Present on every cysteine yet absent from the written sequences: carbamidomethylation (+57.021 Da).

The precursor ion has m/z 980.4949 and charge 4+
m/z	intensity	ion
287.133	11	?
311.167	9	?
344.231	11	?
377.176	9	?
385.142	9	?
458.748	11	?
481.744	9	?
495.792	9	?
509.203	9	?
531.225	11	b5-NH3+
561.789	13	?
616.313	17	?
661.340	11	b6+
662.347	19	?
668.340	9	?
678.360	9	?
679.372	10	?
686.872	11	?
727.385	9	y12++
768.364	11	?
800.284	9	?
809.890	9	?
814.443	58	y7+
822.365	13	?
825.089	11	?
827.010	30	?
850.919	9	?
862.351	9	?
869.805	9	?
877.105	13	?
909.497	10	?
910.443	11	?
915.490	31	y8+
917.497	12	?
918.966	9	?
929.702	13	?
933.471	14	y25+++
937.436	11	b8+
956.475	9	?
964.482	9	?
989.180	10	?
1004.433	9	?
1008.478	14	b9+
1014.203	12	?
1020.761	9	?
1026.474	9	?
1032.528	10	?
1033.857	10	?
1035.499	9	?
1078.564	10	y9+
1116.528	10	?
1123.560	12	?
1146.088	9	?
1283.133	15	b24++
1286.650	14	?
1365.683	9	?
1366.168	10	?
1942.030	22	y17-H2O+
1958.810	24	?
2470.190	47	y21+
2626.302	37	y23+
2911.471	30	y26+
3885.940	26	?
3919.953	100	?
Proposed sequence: FTGNQLFEAIATGVYTMDQHGAIVYIYTPADEVKR
Certainty: 0.90
PTMs: none; Calculated mass: 3917.9298 Da; Error: +5.3 ppm; Cleavages seen: 11 of 34; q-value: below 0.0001; Precursor neutral mass: 3917.950 Da; Residues whose order the peaks leave open: F1-L6, F7-E8, A11-T12, G13-V14, Y15-I23, Y25-I26, P29-R35

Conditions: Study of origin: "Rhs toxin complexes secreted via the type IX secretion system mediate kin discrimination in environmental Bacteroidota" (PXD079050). The material is from Chryseobacterium nematophagum. Sample details: material: culture supernatant (secreted proteins); genotype: wild type; time: overnight culture; extract: TCA precipitation. For digestion, trypsin was used. MS used: timsTOF HT.